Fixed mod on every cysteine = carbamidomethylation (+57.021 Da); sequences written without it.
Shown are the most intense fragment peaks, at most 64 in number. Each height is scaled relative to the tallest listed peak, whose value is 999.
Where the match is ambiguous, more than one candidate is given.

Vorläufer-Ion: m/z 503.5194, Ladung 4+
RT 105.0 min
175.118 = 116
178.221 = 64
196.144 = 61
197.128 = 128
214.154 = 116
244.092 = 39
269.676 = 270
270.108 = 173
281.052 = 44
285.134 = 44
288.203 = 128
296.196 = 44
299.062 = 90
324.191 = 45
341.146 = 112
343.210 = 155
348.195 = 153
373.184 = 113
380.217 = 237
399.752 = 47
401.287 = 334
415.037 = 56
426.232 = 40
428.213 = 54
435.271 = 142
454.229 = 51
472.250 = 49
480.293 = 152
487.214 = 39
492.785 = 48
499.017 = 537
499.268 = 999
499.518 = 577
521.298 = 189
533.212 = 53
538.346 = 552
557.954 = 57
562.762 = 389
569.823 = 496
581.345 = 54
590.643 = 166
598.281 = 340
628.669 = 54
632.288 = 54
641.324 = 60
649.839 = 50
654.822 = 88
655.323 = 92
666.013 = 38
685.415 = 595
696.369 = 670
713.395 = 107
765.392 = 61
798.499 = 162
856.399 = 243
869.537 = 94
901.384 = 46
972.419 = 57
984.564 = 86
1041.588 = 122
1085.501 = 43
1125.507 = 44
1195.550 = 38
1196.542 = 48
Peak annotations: [(175.118, "y1"), (288.203, "y2"), (401.287, "y3"), (538.346, "y4"), (269.676, "y4(2+)"), (685.415, "y5"), (343.210, "y5(2+)"), (798.499, "y6"), (399.752, "y6(2+)"), (869.537, "y7"), (435.271, "y7(2+)"), (984.564, "y8"), (492.785, "y8(2+)"), (1041.588, "y9"), (521.298, "y9(2+)"), (569.823, "y10(2+)"), (380.217, "y10(3+)"), (649.839, "y11(2+)"), (590.643, "y15(3+)"), (713.395, "b6"), (641.324, "y11-17(2+)"), (324.191, "b3-17"), (480.293, "b4-17"), (581.345, "b5-17"), (696.369, "b6-17"), (348.195, "b6-18(2+)"), (856.399, "b7-17"), (428.213, "b7-18(2+)"), (1125.507, "b10-17"), (562.762, "b10-18(2+)"), (1195.550, "b11-18"), (1196.542, "b11-17"), (598.281, "b11-18(2+)"), (654.822, "b12-18(2+)"), (214.154, "a2"), (499.017, "prec-18(4+)"), (499.268, "prec-17(4+)"), (244.092, "int(GDA)"), (270.108, "int(PGD)"), (285.134, "int(FH)"), (341.146, "int(PGDA)"), (373.184, "int(RTD)"), (454.229, "int(PGDAL)"), (472.250, "int(VRTD)"), (533.212, "int(RTDC)"), (499.518, "prec-17(4+) iso1"), (655.323, "b12-18(2+) iso1")]
Interpretation: QLVRTDCPGDALFHLLR [99%]
Precursor error: +0.8 ppm; Cleavages seen: 12 of 16; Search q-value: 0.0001; Observed mass: 2010.048 Da; Residues the ladder does not order: Q1-L2, V3-D6

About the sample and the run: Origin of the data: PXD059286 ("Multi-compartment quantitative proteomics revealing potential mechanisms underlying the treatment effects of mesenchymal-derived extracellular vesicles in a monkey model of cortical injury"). This sample is of Macaca mulatta origin. Sample conditions: material: depleted plasma; health: cortical injury of primary motor cortex; time: 14 days after injury (before second infusion). The protease used was trypsin. The spectra come from Orbitrap Fusion Lumos, and fragmentation was by HCD.